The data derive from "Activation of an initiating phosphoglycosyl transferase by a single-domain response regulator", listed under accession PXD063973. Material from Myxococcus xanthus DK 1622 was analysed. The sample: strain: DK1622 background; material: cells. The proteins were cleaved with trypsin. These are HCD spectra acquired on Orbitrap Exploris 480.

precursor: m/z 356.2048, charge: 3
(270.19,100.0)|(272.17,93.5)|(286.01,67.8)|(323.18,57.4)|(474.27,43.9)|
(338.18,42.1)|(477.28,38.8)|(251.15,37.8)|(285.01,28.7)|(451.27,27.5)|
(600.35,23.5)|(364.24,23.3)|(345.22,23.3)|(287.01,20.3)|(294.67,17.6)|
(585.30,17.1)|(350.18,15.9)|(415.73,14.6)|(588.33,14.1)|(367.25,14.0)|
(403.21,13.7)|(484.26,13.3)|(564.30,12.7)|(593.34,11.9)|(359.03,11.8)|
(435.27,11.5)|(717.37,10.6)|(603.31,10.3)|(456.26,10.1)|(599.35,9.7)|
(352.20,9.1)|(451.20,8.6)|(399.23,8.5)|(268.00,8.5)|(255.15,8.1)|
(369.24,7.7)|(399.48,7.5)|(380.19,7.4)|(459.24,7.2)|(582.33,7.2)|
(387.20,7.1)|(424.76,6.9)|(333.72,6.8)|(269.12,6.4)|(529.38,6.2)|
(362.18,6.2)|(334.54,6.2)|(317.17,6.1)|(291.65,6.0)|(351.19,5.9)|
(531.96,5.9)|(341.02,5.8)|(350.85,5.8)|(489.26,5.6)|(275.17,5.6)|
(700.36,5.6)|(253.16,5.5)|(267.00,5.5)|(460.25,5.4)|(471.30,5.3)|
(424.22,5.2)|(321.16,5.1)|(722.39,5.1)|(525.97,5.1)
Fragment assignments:
ion	m/z
y3+	345.22
y4+	474.27
y5+	603.31
y6+	700.36
b2+	270.19
b3+	367.25
b5+	593.34
b6+	722.39
y4-H2O+	456.26
y5-H2O+	585.30
b2-NH3+	253.16
Putative peptide: RLPPEEVAR
Certainty: high, 99%
Chemical formula: C46H79N15O14
Calculated monoisotopic mass: 1065.5931 Da
Precursor mass error: -0.5 ppm
Matched intensity: 23%
Bond coverage: 5 of 8
Protein match: Twitching mobility protein (pilT, Q1DAU3)
Protein positions: 65-73
Taxon: Myxococcus xanthus
Likely also present: THLEHIYR (3+, m/z 356.86): y2+ 338.18, b3+ 352.20, y3+ 451.27, y4+ 588.33, y5+ 717.37